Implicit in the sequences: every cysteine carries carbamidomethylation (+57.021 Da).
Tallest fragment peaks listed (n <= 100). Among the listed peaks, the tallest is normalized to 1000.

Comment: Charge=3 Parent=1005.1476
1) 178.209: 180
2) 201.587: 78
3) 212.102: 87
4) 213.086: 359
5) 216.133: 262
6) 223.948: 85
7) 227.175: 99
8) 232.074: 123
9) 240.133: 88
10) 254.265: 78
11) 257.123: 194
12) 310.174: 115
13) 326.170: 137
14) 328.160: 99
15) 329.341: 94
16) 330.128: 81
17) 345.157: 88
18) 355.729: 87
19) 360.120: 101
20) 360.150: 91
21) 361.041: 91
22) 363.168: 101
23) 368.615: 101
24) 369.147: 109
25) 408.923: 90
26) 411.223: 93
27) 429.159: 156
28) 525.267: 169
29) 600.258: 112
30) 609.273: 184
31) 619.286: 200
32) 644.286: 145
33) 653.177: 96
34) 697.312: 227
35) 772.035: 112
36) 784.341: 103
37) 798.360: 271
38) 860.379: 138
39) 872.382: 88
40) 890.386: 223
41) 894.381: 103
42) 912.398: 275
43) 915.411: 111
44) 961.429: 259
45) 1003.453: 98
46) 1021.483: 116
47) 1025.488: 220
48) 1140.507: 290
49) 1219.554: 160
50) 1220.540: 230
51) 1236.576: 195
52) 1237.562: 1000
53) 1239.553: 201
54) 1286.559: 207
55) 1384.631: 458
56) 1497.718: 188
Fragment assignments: internal PD (213.09) | b2 (216.13) | internal LI (227.18) | internal AGQ (257.12) | y2 (310.17) | internal PDL (326.17) | internal AGQA (328.16) | b3-H2O (345.16) | internal M[+15.9949]PD (360.12) | b3 (363.17) | y3 (411.22) | internal PDSE (429.16) | y4 (525.27) | b12^2+ (609.27) | y11^2+ (619.29) | b13-NH3^2+ (644.29) | y6 (697.31) | y7 (798.36) | b8-H2O (872.38) | b8 (890.39) | y8-H2O (894.38) | y8 (912.40) | b9 (961.43) | y9 (1025.49) | y10 (1140.51) | y11-H2O (1219.55) | y11-NH3 (1220.54) | b24-NH3^2+ (1236.58) | y11 (1237.56) | b13-H2O (1286.56) | y12 (1384.63) | y13 (1497.72)
Possible sequences:
1) SKM[+15.9949]PDSEVAGQASVLIFPDLNTGN[+0.9840]NTYK: 85%
2) SKM[+15.9949]PDSEVAGQASVLIFPDLNTGNN[+0.9840]TYK: 10%
These differ only in where the modification sits.
PTMs: oxidation on M3 and deamidation on N24
Chemical formula: C130H205N33O47S
Error: -5.9 ppm
Matched intensity: 73%
Bonds covered: 16 of 27
Species: Flavobacterium johnsoniae
Precursor neutral mass: 3012.421 Da
Stretches of unproven order: S1-K2, P4-V8, G10-A12, S13-L15, G23-N24, Y27-K28

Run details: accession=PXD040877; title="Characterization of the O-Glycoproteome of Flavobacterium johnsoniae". The sample under study is from Flavobacterium johnsoniae UW101. Conditions of this sample: strain: UW101; material: soluble fraction; extract: SDS-PAGE gel bands, trypsin digest. Proteins were cut into peptides with trypsin. The mass spectrometer was Orbitrap Fusion Lumos.